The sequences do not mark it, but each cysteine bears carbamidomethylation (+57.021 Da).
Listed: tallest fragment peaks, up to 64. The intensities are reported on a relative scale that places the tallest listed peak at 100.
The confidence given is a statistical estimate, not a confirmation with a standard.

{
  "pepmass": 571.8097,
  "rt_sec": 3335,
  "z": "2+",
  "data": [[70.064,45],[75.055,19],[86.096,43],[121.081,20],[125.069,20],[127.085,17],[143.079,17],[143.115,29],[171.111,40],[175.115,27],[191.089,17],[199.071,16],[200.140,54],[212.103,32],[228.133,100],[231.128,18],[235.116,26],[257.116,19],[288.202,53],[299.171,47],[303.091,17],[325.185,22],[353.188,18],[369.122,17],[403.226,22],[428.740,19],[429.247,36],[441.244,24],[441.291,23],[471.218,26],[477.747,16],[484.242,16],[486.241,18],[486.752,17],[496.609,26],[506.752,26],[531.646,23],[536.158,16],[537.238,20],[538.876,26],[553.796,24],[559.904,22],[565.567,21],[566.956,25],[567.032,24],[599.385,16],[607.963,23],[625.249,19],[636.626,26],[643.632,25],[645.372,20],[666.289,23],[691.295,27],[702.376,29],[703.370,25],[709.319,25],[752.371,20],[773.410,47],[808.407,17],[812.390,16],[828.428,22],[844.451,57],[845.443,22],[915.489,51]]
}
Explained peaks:
y2 288.202
y3 403.226
y6 702.376
y7 773.410
y8 844.451
y9 915.489
b2 228.133
b3 299.171
b5 441.244
a2 200.140
L/I immonium 86.096
Possible sequences:
1. NLAAAGELDLR	0.99
Elemental formula: C48H83N15O17
Backbone bonds with an ion: 6 of 10
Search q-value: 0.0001

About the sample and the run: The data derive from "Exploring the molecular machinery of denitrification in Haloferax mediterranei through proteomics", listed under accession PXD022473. This one is from Haloferax mediterranei ATCC 33500. The sample: strain: R-4 (ATCC 33500); material: membrane fraction (detergent micelles); genotype: wild type; treatment: anaerobic with 50 mM nitrate (denitrifying); time: 6 days anaerobic incubation; medium: 20% salt water with 0.5% yeast extract; extract: Triton X-100 solubilised membrane proteins; method: reversed-phase peptide LC, positive ESI QTOF, Auto MS/MS. Proteins were subjected to digestion with trypsin. Fragmentation used: CID.